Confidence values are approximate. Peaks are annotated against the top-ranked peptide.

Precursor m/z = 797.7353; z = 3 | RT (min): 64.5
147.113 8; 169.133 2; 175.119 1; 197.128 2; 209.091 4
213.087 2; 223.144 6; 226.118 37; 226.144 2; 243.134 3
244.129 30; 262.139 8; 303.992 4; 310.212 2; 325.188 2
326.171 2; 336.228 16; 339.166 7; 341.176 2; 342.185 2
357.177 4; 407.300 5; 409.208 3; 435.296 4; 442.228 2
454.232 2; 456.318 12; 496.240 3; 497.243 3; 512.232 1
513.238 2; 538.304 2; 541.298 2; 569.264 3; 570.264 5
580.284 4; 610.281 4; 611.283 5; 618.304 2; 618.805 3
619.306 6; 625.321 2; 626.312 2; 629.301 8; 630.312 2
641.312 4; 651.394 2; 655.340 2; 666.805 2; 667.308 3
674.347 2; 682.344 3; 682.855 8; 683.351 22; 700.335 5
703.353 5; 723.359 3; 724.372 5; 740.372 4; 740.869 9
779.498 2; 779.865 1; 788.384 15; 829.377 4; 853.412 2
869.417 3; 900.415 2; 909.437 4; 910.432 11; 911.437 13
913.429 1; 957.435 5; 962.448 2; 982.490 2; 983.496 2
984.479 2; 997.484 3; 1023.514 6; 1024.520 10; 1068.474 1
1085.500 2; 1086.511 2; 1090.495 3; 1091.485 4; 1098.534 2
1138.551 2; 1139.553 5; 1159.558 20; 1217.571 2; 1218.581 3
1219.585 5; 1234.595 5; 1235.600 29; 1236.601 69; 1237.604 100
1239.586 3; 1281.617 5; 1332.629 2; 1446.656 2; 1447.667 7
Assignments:
ion	m/z
y_1 +R	175.12
y_5	629.30
y_6 +A	700.34
y_7 +E	829.38
y_8 +A	900.42
y_9 +G	957.44
y_10 +Q	1085.50
y_12 +PV	1281.62
y_12++	641.31
b_5	442.23
b_6 +V	541.30
b_11	997.48
y_5-H2O	611.28
y_10-NH3	1068.47
y_14-H2O++	724.37
y_17-NH3++	853.41
b_10-NH3	909.44
y_10 13C	1086.51
Potential peptides: {"ADALAVQGAEAIPVQGAEAPDNQR": "90%"}
Mods: none
Mass error: +0.6 ppm
Share of listed intensity explained: 9%
Backbone bonds with an ion: 11 of 23

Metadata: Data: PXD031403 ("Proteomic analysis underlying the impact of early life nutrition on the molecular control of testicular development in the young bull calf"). Sample organism: Bos taurus. Sample conditions: material: testes parenchyma. Proteins were digested with trypsin. Instrument and fragmentation method: Q Exactive, HCD.